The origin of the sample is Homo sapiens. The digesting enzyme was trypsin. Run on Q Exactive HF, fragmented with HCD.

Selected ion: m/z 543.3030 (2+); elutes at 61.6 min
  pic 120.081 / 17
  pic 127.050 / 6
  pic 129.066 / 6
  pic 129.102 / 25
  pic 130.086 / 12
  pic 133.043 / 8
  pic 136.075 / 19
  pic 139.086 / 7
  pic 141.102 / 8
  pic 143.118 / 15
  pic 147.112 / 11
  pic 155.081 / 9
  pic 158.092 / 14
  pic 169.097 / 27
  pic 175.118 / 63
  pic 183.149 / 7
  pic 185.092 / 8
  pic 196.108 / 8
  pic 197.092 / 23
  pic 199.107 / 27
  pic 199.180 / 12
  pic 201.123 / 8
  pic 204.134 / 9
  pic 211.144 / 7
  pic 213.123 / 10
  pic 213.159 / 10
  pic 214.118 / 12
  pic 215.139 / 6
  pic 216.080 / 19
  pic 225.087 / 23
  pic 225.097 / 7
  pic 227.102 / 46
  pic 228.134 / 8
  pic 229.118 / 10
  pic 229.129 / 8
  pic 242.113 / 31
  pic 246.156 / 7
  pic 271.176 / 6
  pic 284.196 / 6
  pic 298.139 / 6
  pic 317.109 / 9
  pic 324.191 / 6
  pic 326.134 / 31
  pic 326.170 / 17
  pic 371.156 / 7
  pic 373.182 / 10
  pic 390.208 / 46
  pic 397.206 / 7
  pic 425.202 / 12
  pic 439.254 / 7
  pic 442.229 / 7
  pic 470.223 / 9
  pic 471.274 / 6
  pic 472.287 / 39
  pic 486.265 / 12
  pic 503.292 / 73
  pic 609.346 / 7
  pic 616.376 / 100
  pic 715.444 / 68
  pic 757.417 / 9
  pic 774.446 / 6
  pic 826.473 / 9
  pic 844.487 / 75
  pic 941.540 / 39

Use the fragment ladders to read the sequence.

The precursor appears at m/z 543.3030 with charge 2+; its neutral mass is 1084.591 Da.

y ions in order from the C-terminus, measured from water plus a proton (19.018):
y1 175.118: +156.100 = R
y2 246.156: +71.038 = A
y4 390.208: +144.052 = a gap that fits G + S (order open)
y5 503.292: +113.084 = L/I
y6 616.376: +113.084 = L/I
y7 715.444: +99.068 = V
y8 844.487: +129.043 = E
y9 941.540: +97.053 = P
How far from the last y ion to MH+? 144.06 = S with the terminal +57.02

b series, read from the N-terminus, beginning at a proton (1.007):
b? 242.113: +241.106 = a gap that this step does not resolve
b? 371.156: +129.043 = E
b? 470.223: +99.067 = V

These singly charged ions give only part of the sequence: (+57.02)-SPEVLL(144.052 Da)AR. L is written for L/I.

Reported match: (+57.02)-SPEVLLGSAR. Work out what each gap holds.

GS weighs 144.053, for the gap of 144.052.
Total: 1084.588 Da calculated, 1084.591 Da from the precursor.

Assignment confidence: 85%
Marked peaks: y6 at 616.38, y8 at 844.49, y5 at 503.29, y7 at 715.44, y1 at 175.12, internal PE at 227.10, y4 at 390.21, y9 at 941.54, b2 at 242.11, internal PE-28 at 199.11, internal PEV at 326.17, y1-17 at 158.09, y5-17 at 486.27, a2 at 214.12, internal EV at 229.12, internal VL at 213.16, y4-17 at 373.18, y8-18 at 826.47, b4 at 470.22, y2-17 at 229.13, internal EV-28 at 201.12, b3 at 371.16, y2 at 246.16, internal PEVL at 439.25, a4 at 442.23, internal LLG at 284.20, y9^2+ at 471.27